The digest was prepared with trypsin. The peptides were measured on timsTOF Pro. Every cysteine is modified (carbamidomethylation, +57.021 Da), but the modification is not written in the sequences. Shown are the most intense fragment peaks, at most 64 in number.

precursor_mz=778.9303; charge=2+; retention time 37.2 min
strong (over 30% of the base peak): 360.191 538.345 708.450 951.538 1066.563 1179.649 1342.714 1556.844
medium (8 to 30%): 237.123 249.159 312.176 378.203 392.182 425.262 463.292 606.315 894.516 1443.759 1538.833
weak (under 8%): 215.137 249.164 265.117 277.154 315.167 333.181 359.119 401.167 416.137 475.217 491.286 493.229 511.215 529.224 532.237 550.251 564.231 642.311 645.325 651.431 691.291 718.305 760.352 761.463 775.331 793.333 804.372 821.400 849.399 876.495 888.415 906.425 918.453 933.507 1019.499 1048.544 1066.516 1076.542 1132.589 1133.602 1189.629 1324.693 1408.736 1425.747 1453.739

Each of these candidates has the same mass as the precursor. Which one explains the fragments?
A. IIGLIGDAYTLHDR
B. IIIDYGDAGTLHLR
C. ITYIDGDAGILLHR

Select C (ITYIDGDAGILLHR). Matched b and y ions: 1 for A, 6 for B and 19 for C.

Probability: 99%
Explained peaks:
| m/z | ion |
|---|---|
| 312.176 | y2 |
| 425.262 | y3 |
| 538.345 | y4 |
| 651.431 | y5 |
| 708.450 | y6 |
| 894.516 | y8 |
| 951.538 | y9 |
| 1066.563 | y10 |
| 1179.649 | y11 |
| 1342.714 | y12 |
| 1443.759 | y13 |
| 215.137 | b2 |
| 378.203 | b3 |
| 491.286 | b4 |
| 606.315 | b5 |
| 849.399 | b8 |
| 906.425 | b9 |
| 1019.499 | b10 |
| 1132.589 | b11 |
| 1048.544 | y10-H2O |
| 1324.693 | y12-H2O |
| 1425.747 | y13-H2O |
| 360.191 | b3-H2O |
| 645.325 | b6-H2O |
| 760.352 | b7-H2O |
| 888.415 | b9-H2O |
| 463.292 | a4 |
| 821.400 | a8 |
| 1556.844 | precursor |
| 237.123 | internal TY-CO |
| 249.159 | internal YI-CO |
| 265.117 | internal TY |
| 277.154 | internal YI |
| 359.119 | internal DGDA |
| 392.182 | internal YID |
| 401.167 | internal IDGD |
| 493.229 | internal TYID |
| 1133.602 | b11 M+1 |